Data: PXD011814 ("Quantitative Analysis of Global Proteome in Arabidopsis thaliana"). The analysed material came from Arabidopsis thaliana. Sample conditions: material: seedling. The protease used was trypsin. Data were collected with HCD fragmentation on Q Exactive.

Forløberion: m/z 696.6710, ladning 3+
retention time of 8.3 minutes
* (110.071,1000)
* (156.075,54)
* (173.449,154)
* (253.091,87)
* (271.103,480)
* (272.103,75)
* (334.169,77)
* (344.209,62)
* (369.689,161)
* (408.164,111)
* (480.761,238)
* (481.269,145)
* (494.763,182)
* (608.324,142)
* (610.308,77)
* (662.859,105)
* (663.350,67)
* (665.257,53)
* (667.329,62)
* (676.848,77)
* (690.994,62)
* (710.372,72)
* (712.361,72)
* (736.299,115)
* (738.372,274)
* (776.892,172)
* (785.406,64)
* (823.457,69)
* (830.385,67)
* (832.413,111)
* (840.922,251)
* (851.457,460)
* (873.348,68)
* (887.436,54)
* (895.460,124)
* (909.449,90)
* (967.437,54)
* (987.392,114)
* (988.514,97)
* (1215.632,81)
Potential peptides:
- [+229.1629]-NHEGALHLNHAEQHHD, 99%
Modifications: a TMT 6/10/11-plex tag on the N-terminus; Formula: C85[13C]4H131N30[15N]O28; Calculated mass: 2086.9884 Da; Matched intensity: 82%; Bonds covered: 14 of 15; Precursor neutral mass: 2086.991 Da; Residues the ladder does not order: H15-D16
Matched peaks: 271.103 -> y2, 408.164 -> y3, 665.257 -> y5, 736.299 -> y6, 873.348 -> y7, 987.392 -> y8, 344.209 -> b1, 481.269 -> b2, 610.308 -> b3, 667.329 -> b4, 334.169 -> b4++, 738.372 -> b5, 369.689 -> b5++, 851.457 -> b6, 988.514 -> b7, 494.763 -> b7++, 1215.632 -> b9, 608.324 -> b9++, 676.848 -> b10++, 712.361 -> b11++, 776.892 -> b12++, 840.922 -> b13++, 909.449 -> b14++, 253.091 -> y2-H2O, 832.413 -> b13-NH3++, 710.372 -> a5, 823.457 -> a6, 690.994 -> prec-NH3+++, 110.071 -> imm(H)